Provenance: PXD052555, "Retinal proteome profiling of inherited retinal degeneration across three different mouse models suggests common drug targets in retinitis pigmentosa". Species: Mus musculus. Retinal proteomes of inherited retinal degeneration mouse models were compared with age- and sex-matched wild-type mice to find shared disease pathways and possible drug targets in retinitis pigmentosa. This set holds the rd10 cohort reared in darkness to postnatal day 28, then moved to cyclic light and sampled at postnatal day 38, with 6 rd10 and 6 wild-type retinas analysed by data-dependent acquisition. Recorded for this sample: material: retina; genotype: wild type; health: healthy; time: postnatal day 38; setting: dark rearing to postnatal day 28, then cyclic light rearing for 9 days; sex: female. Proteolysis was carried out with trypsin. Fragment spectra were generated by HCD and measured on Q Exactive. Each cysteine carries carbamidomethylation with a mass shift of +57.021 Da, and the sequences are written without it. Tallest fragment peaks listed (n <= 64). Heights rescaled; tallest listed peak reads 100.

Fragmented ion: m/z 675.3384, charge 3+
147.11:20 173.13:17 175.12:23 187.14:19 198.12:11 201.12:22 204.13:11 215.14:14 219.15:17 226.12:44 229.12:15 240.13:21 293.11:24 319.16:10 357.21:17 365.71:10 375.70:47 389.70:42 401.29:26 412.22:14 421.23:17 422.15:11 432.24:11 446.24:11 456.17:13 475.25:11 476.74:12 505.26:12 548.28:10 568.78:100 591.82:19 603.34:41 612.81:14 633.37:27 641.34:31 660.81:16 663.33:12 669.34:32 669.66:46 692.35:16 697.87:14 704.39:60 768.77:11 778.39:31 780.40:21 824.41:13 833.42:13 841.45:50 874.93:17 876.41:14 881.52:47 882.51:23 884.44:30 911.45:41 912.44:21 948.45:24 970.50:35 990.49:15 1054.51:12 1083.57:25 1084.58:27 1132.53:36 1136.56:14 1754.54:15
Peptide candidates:
1) KEEYYEVLEHTSDILR	0.99
Modifications: none
Chemical formula: C90H138N22O31
Precursor mass error: +1.7 ppm
Matched intensity: 37%
Cleavages seen: 9 of 15
Organism: Mus musculus
Labelled peaks:
- 175.12: y1
- 240.13: b2-18
- 401.29: y3
- 412.22: y7-18^2
- 421.23: y7^2
- 422.15: EEY internal
- 456.17: EYY internal
- 476.74: y8-18^2
- 505.26: YEVL internal
- 591.82: y10^2
- 603.34: y5
- 660.81: b10^2
- 669.34: parent-18^3
- 669.66: parent-17^3
- 704.39: y6
- 841.45: y7
- 874.93: y14-18^2
- 948.45: y15^2
- 970.50: y8
- 1054.51: b8
- 1083.57: y9
- 1084.58: y9 13C